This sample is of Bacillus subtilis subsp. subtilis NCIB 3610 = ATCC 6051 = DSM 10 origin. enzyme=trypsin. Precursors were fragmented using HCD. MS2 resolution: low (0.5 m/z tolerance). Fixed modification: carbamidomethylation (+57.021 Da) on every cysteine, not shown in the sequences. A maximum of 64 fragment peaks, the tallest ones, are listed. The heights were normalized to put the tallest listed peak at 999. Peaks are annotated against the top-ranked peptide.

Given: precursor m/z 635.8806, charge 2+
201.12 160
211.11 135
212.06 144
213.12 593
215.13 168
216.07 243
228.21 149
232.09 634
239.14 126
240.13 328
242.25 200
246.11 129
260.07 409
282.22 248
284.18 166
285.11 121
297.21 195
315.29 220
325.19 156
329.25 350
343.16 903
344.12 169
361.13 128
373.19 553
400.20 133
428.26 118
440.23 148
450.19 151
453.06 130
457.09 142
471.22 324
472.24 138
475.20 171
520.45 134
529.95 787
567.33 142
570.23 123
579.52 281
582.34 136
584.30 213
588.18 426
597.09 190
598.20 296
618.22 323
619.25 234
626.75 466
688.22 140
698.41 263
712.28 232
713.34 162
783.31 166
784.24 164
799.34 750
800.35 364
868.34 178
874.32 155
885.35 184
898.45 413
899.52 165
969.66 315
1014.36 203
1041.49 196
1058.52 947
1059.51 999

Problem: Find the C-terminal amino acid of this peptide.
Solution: Lysine, symbol K.

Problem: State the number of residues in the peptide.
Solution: Residues: 11.

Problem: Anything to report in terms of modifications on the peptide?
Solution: No reportable modification.

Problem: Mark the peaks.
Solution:
b(2): 213.12
y(2): 246.11
y(3)-H2O: 325.19
y(3): 343.16
b(3): 373.19
y(7)++: 400.20
y(4): 471.22
y(9)++: 529.95
y(5)-NH3: 567.33
y(5): 584.30
precursor-H2O++: 626.75
y(6): 698.41
b(7)-NH3: 783.31
y(7): 799.34
y(8): 898.45
y(8) iso1: 899.52
y(9)-NH3: 1041.49
y(9): 1058.52

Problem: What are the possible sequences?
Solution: LVCVTNLKPVK [99%]